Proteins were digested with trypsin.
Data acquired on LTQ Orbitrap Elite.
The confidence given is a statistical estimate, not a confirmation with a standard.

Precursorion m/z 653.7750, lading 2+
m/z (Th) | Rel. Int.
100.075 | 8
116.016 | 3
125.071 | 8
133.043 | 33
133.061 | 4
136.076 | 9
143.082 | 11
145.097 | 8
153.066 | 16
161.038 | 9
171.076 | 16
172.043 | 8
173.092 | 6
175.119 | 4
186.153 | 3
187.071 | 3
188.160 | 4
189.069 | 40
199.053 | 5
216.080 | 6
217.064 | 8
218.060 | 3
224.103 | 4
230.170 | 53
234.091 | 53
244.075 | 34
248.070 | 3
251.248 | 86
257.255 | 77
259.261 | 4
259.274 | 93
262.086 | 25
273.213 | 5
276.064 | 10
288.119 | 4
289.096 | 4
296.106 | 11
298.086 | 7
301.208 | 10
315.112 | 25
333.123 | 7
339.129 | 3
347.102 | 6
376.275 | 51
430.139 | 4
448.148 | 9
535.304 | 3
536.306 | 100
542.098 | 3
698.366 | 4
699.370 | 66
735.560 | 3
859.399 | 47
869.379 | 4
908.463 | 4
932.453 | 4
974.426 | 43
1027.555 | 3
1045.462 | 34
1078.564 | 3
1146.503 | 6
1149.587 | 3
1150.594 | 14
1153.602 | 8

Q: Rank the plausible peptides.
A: C[Carbamidomethyl]TADC[Carbamidomethyl]YC[Carbamidomethyl]K[TMT6plex]
Match confidence: 0.99

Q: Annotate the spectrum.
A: a1 133.043; Imm-Y 136.076; TA-28 internal 145.097; TA internal 173.092; AD internal 187.071; tag ion 230.170; a2 234.091; b2-18 244.075; DC[Carbamidomethyl]-28 internal 248.070; b2 262.086; DC[Carbamidomethyl] internal 276.064; TAD internal 288.119; b3-18 315.112; b3 333.123; ADC[Carbamidomethyl] internal 347.102; y1 376.275; b4-18 430.139; b4 448.148; y2 536.306; y3 699.370; y4 859.399; y5 974.426; y6 1045.462; y7 1146.503

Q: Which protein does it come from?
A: Fibrillin 1 (MGAL_10B036187, A0A8B6GUZ8), residues 817 to 824.

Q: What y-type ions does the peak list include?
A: y1, y2, y3, y4, y5, y6 and y7.